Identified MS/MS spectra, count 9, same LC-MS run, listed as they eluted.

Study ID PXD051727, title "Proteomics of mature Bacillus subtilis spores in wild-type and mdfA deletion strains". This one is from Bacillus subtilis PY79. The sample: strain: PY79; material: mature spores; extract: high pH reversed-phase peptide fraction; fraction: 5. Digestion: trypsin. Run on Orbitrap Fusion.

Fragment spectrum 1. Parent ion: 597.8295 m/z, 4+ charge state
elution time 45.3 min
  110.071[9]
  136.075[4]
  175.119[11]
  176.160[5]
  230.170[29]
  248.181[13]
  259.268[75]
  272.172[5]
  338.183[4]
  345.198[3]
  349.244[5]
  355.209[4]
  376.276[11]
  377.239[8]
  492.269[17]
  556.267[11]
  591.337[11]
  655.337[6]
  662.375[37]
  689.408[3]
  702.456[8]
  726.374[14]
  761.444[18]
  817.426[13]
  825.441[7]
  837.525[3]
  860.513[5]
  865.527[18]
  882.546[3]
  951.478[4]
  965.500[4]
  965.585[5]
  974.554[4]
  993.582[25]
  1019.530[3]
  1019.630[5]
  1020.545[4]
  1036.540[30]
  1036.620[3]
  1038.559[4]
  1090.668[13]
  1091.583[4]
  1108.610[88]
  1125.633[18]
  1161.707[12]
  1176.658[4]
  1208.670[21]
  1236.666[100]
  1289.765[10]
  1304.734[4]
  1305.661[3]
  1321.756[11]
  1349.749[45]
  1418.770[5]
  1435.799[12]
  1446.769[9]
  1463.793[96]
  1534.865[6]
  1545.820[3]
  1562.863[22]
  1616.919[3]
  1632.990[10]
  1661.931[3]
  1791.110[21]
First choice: [+229.1629]-DK[+229.1629]YQDQLNVVAVHM[+15.9949]PR as its M+1 isotope
Conf.: very strong, 99%
Species: Bacillus subtilis
Neutral mass: 2387.289 Da (M+1 peak)
Order not shown by the fragments: H13-M14
Ions assigned:
1236.67 b6
1463.79 b8
1108.61 b5
1349.75 b7
662.38 y6-CH4SO
230.17 whole tag
993.58 b4
1562.86 b9
1208.67 a6
865.53 b3
761.44 y7-CH4SO
492.27 y4-CH4SO
726.37 y6
1435.80 a8
591.34 y5-CH4SO
175.12 y1
556.27 y4
1321.76 a7
1446.77 b8-NH3
110.07 H immonium
702.46 b2
825.44 y7
655.34 y5
1534.87 a9
272.17 y2
965.59 a4
860.51 y8-CH4SO
1038.56 y9
355.21 y3-CH4SO
974.55 y9-CH4SO
136.08 Y immonium
1091.58 b5-NH3
837.53 a3
1661.93 b10
345.20 b1

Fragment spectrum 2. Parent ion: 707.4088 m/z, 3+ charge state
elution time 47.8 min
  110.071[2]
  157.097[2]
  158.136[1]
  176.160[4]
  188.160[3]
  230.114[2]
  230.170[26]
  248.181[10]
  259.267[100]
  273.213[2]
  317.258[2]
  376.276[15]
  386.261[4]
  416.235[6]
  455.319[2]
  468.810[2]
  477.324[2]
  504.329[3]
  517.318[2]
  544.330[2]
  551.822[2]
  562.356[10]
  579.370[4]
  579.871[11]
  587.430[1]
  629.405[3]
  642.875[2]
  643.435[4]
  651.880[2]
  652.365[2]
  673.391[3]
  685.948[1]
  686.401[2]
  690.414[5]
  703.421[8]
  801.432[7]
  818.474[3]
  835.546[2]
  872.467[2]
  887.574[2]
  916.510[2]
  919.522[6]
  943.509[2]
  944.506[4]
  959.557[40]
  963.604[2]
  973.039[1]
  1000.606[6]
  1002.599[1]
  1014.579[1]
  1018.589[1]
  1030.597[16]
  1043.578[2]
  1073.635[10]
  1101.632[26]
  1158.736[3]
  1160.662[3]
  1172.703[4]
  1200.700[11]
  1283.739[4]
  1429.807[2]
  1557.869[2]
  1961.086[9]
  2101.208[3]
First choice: [+229.1629]-ADK[+229.1629]ADAAVTQQWK[+229.1629] as its M+1 isotope
Conf.: very strong, 99%
Species: Bacillus subtilis
Neutral mass: 2119.205 Da (M+1 peak)
Order not shown by the fragments: A1-D2, K3-D5
Ions assigned:
959.56 b5
230.17 whole tag
1101.63 b7
1030.60 b6
376.28 y1
1200.70 b8
562.36 y2
1073.64 a7
416.24 b2
919.52 y5
690.41 y3
1172.70 a8
1283.74 b9-H2O
673.39 y3-NH3
1160.66 y8
818.47 y4
544.33 int(DK[+229.1629]A)
1429.81 b10
1557.87 b11
273.21 a1
1002.60 a6
1018.59 y6

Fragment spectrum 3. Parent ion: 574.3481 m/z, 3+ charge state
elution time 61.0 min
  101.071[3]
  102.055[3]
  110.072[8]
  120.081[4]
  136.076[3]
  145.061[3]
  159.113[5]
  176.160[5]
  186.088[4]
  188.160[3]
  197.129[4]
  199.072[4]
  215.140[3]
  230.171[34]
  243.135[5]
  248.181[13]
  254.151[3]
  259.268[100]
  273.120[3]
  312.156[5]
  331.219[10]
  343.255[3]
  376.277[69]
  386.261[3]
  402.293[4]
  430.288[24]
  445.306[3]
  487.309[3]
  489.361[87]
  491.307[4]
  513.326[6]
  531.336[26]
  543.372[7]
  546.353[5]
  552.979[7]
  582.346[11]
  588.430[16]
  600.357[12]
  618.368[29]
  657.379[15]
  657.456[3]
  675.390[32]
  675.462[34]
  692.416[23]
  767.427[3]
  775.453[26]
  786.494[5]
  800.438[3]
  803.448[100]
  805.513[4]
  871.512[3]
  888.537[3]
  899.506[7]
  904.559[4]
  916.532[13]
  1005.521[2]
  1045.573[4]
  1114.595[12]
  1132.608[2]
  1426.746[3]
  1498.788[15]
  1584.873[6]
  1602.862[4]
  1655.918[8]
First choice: [+229.1629]-TVTSGQLESVIK[+229.1629] as its M+1 isotope
Conf.: very strong, 99%
Species: Bacillus subtilis
Neutral mass: 1720.022 Da (M+1 peak)
Order not shown by the fragments: none
Ions assigned:
803.45 b6
489.36 y2
376.28 y1
230.17 whole tag
675.46 y4
675.39 b5
618.37 b4
531.34 b3
775.45 a6
430.29 b2
588.43 y3
657.38 b5-H2O
916.53 b7
1114.60 b9-H2O
600.36 b4-H2O
331.22 b1
899.51 b7-NH3
513.33 b3-H2O
786.49 y5-H2O
243.14 int(LE)
186.09 int(GQ)
1045.57 b8
402.29 a2
657.46 y4-H2O
273.12 int(SGQ)
145.06 int(SG)
102.06 E immonium
215.14 int(LE-CO)
101.07 Q immonium
888.54 a7
1132.61 b9

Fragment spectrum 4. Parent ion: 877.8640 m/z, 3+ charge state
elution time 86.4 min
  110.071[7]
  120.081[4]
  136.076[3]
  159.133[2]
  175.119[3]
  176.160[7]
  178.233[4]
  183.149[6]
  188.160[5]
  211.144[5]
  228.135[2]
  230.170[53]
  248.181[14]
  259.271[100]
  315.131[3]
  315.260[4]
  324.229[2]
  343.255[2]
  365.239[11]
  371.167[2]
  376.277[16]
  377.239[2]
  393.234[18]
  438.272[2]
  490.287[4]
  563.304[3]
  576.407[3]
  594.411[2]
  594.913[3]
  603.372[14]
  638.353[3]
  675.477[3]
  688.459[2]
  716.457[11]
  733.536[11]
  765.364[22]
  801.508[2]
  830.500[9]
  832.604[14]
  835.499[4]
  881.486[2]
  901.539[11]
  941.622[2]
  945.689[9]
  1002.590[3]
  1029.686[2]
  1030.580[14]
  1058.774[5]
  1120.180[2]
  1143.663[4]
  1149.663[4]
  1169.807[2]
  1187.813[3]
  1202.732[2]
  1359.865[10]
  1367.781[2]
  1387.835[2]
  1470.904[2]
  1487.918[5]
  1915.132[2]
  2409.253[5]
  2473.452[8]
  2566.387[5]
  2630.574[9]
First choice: [+229.1629]-YPLLNAEIQGDELIVK[+229.1629]K[+229.1629] as its M+1 isotope
Conf.: very strong, 99%
Species: Bacillus subtilis
Neutral mass: 2630.570 Da (M+1 peak)
Order not shown by the fragments: G10-D11
Ions assigned:
230.17 whole tag
393.23 b1
376.28 y1
1030.58 b7
832.60 y3
603.37 b3
716.46 b4
901.54 b6
733.54 y2
365.24 a1
1359.87 y8
830.50 b5
2630.57 precursor
945.69 y4
1058.77 y5
1487.92 y9
1143.66 b8
490.29 b2
136.08 Y immonium
1187.81 y6
638.35 int(PLLNAE)
594.91 y6 2+ iso1
315.13 int(NAE)
1002.59 a7
1915.13 y13
1169.81 y6-H2O
1470.90 y9-NH3
438.27 int(PLLN)
688.46 a4
594.41 y6 2+
324.23 int(PLL)

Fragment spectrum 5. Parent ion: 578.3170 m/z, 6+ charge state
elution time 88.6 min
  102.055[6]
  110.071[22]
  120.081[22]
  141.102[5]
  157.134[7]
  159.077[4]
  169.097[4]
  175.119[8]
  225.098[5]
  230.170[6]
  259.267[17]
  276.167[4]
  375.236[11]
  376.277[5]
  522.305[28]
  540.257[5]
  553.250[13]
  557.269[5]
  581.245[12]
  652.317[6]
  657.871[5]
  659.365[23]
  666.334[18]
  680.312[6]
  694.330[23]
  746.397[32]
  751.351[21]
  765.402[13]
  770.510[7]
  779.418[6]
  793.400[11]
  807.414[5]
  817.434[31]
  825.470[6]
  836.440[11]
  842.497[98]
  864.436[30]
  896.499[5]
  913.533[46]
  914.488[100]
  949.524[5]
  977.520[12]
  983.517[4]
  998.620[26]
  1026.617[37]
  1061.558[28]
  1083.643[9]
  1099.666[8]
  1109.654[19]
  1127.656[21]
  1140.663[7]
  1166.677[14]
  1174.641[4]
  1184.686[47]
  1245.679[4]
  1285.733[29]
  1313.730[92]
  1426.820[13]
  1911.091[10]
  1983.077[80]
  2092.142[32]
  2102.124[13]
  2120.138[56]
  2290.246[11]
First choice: [+229.1629]-IREVDALTGEILGDRDHVAIFPASHFVTR as its M+1 isotope
Conf.: very strong, 99%
Species: Bacillus subtilis
Neutral mass: 3463.858 Da (M+1 peak)
Order not shown by the fragments: I1-D5, L12-D16
Ions assigned:
914.49 y8
842.50 b5
1313.73 b10
1983.08 b16
2120.14 b17
1184.69 b9
913.53 b6
1026.62 b7
746.40 y6
2092.14 a17
817.43 y7
1285.73 a10
522.31 y4
1061.56 y9
998.62 a7
659.37 y5
110.07 H immonium
120.08 F immonium
1127.66 b8
1109.65 b8-H2O
1166.68 b9-H2O
1426.82 b11
2102.12 b17-H2O
2290.25 b19
375.24 y3
1099.67 a8
175.12 y1
825.47 b5-NH3
102.06 E immonium
230.17 whole tag
225.10 int(SH)
540.26 int(PASHF)
141.10 int(PA-CO)
896.50 b6-NH3
169.10 int(PA)
1174.64 y10
1245.68 y11
276.17 y2
159.08 int(TG)

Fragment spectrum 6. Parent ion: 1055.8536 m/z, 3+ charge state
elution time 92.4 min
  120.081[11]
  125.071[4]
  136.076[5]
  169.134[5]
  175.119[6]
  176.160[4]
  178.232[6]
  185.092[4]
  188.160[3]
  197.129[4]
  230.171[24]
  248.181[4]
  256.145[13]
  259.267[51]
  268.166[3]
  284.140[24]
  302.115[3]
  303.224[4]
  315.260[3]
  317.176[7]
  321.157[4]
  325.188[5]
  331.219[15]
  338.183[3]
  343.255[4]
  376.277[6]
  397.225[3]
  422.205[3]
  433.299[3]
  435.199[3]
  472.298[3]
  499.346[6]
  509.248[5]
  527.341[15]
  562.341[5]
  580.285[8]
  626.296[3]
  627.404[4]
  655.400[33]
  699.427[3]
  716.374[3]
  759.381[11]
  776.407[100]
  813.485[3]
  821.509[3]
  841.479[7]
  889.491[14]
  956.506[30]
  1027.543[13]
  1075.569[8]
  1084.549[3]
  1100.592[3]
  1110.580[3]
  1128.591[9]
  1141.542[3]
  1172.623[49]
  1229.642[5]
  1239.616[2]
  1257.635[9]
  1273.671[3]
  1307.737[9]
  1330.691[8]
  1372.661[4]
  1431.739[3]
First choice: [+229.1629]-TPVQWDATEN[+0.9840]GGFTTGTPWIPVAGNYR
Conf.: strong, 90%
Species: Bacillus subtilis
Neutral mass: 3164.539 Da
Order not shown by the fragments: P2-V3, G11-T14, P21-V22, G24-N25
Ions assigned:
776.41 y7
1172.62 y10
655.40 b4
956.51 b6
284.14 int(PW)
230.17 whole tag
527.34 b3
331.22 b1
889.49 y8
1027.54 b7
256.15 int(PW-CO)
759.38 y7-NH3
120.08 F immonium
1128.59 b8
1257.64 b9
580.29 y5
1330.69 y12
1075.57 y9
841.48 b5
499.35 a3
175.12 y1
509.25 y4
136.08 Y immonium
169.13 int(PV-CO)
325.19 int(PVQ)
1229.64 a9
627.40 a4
197.13 int(PV)
303.22 a1
321.16 y2-NH3
1372.66 b10
1431.74 y13
397.23 int(PWI)
813.49 a5
1110.58 b8-H2O
1100.59 a8
338.18 y2
1273.67 y11
626.30 int(PVQWD)
716.37 y13 2+
268.17 int(PVA)
302.12 int(WD)
435.20 y3-NH3
1239.62 b9-H2O

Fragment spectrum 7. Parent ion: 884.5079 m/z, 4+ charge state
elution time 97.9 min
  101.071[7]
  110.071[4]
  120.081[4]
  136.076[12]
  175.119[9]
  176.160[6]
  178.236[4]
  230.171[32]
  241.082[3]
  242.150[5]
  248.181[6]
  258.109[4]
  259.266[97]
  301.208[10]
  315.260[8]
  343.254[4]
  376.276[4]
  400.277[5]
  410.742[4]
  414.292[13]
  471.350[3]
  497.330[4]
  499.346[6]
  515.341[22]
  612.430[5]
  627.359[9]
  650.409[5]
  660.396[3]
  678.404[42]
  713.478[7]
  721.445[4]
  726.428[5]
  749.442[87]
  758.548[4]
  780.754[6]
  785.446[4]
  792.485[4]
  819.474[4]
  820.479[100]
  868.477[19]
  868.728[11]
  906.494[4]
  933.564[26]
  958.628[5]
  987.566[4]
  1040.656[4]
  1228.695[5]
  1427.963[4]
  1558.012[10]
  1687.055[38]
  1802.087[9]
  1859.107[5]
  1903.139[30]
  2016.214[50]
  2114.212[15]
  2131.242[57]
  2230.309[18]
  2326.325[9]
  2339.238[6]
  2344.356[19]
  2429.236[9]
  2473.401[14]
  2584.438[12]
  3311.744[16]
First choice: [+229.1629]-AITYAALQENVDLTDEEK[+229.1629]LAELLK[+229.1629]R as its M+1 isotope
Conf.: very strong, 98%
Species: Bacillus subtilis
Neutral mass: 3534.002 Da (M+1 peak)
Order not shown by the fragments: E17-L19, A20-E21, L22-K24
Ions assigned:
820.48 b6
749.44 b5
2131.24 y14
2016.21 y13
678.40 b4
1687.06 y10
230.17 whole tag
1903.14 y12
933.56 b7
515.34 b3
2344.36 y16
2230.31 y15
2114.21 y14-NH3
2473.40 y17
414.29 b2
136.08 Y immonium
2584.44 y18-NH3
1558.01 y9
301.21 b1
1802.09 y11
2326.33 y16-H2O
175.12 y1
713.48 int(ELLK[+229.1629])
101.07 Q immonium
1228.70 y17-NH3 2+
242.15 int(LQ)
958.63 y6
650.41 a4
758.55 y4
792.49 a6
721.45 a5
258.11 int(QE)
497.33 b3-H2O
471.35 int(K[+229.1629]L)
660.40 b4-H2O

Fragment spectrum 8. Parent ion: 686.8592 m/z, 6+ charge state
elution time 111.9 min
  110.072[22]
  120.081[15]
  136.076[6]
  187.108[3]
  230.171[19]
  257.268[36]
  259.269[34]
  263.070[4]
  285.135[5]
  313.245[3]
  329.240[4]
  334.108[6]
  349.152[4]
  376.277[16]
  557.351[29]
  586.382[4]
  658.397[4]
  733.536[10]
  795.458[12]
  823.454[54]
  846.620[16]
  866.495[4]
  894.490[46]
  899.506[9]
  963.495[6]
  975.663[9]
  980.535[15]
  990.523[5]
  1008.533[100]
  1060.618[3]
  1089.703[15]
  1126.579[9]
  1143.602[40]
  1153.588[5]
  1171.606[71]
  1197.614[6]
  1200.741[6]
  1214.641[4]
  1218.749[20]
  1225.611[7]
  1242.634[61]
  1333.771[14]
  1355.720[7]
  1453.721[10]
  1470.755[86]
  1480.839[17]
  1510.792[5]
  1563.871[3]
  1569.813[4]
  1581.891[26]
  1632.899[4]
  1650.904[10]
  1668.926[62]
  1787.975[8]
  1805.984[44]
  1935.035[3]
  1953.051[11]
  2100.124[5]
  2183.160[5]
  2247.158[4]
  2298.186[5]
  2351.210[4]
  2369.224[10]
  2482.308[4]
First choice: [+229.1629]-VLDEHANYALDVLADM[+15.9949]FFHSTFDENELK[+229.1629]K[+229.1629] as its M+1 isotope
Conf.: very strong, 99%
Species: Bacillus subtilis
Neutral mass: 4115.112 Da (M+1 peak)
Order not shown by the fragments: L2-D3, E4-H5, L13-D15
Ions assigned:
1008.53 b7
1470.76 b11
1171.61 b8
1668.93 y10
1242.63 b9
823.45 b5
894.49 b6
1805.98 y11
1143.60 a8
557.35 b3
1581.89 y9
110.07 H immonium
1218.75 y6
230.17 whole tag
1480.84 y8
846.62 y3
376.28 y1
120.08 F immonium
1089.70 y5
980.54 a7
1333.77 y7
795.46 a5
1953.05 y12
1650.90 y10-H2O
2369.22 y16-CH4SO
1453.72 b11-NH3
733.54 y2
975.66 y4
1787.98 y11-H2O
1225.61 b9-NH3
1355.72 b10
334.11 int(ADM[+15.9949])
136.08 Y immonium
1200.74 y6-H2O
2298.19 y15-CH4SO
285.14 int(FH)
990.52 b7-H2O
1153.59 b8-H2O
2183.16 y14-CH4SO
2100.12 y13
263.07 int(DM[+15.9949])
2482.31 y17-CH4SO
2247.16 y14
329.24 b1
866.50 a6
1569.81 b12
349.15 int(ANY)
1214.64 a9
1563.87 y9-H2O
1935.04 y12-H2O

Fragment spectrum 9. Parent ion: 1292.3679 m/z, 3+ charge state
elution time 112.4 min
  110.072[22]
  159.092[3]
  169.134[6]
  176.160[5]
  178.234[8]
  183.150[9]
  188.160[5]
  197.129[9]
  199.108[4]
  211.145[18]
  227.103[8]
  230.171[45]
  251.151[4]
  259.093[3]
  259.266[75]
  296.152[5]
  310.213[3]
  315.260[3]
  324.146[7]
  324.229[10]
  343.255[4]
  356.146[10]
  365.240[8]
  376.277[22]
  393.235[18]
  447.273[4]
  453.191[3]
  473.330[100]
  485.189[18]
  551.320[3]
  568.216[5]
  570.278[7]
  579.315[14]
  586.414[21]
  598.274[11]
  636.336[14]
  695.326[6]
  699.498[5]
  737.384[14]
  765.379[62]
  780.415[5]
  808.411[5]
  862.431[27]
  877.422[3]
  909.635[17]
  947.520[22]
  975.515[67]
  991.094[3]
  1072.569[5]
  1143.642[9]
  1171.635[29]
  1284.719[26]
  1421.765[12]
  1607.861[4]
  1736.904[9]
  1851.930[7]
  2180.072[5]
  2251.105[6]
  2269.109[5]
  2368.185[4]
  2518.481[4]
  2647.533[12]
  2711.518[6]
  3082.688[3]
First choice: [+229.1629]-YWGEPIPVIHWEDGTSTAVPEEELPLILPK[+229.1629] as its M+1 isotope
Conf.: very strong, 99%
Species: Bacillus subtilis
Neutral mass: 3874.082 Da (M+1 peak)
Order not shown by the fragments: H10-W11, G14-A18, P20-L24, P25-L26
Ions assigned:
473.33 y2
975.52 b6
765.38 b4
230.17 whole tag
1171.64 b8
862.43 b5
1284.72 b9
947.52 a6
376.28 y1
110.07 H immonium
586.41 y3
211.15 int(PI)
393.24 b1
485.19 int(PEEE)
909.64 y6
579.32 b2
737.38 a4
636.34 b3
598.27 int(PEEEL)
324.23 int(LPL)
356.15 int(PEE)
183.15 int(PI-CO)
1736.90 b12
1143.64 a8
197.13 int(PV)
227.10 int(EP)
365.24 a1
1851.93 b13
324.15 int(HW)
695.33 int(PEEELP)
2251.11 b18-H2O
169.13 int(PV-CO)
1072.57 b7
699.50 y4
296.15 int(HW-CO)
2269.11 b18
568.22 int(HWED)
2180.07 b17-H2O
199.11 int(EP-CO)
2368.19 b19
251.15 int(IH)
447.27 int(PVIH)
1607.86 b11
159.09 W immonium
310.21 int(IPV)
259.09 int(EE)
551.32 a2
453.19 int(HWE)